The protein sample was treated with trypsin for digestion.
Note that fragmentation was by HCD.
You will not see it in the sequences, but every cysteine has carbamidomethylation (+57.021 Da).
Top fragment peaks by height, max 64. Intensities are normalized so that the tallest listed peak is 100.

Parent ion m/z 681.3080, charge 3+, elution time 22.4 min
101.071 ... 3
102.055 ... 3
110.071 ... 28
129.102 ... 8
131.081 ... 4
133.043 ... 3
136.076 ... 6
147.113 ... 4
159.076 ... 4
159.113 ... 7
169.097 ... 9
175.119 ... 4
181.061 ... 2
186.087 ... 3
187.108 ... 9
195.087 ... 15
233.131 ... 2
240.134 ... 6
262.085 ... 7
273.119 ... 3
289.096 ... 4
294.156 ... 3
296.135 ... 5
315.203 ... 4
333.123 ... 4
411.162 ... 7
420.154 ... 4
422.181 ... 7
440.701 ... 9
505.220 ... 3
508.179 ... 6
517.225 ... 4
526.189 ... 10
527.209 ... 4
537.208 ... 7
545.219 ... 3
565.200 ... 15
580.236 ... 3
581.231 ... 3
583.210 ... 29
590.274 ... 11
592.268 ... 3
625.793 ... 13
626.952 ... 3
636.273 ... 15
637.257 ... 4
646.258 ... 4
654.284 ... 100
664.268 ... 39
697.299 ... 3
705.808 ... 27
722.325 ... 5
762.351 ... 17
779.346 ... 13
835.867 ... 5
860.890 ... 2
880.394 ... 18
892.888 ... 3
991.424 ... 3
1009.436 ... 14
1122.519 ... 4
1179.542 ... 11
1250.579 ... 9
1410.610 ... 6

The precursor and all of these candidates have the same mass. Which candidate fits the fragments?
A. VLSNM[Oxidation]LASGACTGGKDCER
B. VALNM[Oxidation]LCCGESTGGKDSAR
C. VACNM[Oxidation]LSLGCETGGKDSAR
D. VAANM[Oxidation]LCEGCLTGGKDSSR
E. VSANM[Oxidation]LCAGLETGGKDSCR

E, VSANM[Oxidation]LCAGLETGGKDSCR.

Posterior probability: 99%
Fragment matches: 102.06 imm E, 133.04 imm C(cam), 159.11 a2, 169.10 b2-H2O, 175.12 y1, 187.11 b2, 240.13 b3-H2O, 273.12 int SAN, 289.10 int CAG, 333.12 int ANM[Oxidation], 420.15 int SANM[Oxidation], 422.18 y3, 440.70 y8++, 505.22 y9++, 537.21 y4, 590.27 y11++, 625.79 y12++, 697.30 y13-NH3++, 705.81 y13++, 722.33 y6, 762.35 y14++, 779.35 y7, 835.87 y15++, 860.89 y16-CH4SO++, 880.39 y8, 892.89 y16++, 991.42 y9-H2O, 1009.44 y9, 1122.52 y10, 1179.54 y11, 1250.58 y12, 1410.61 y13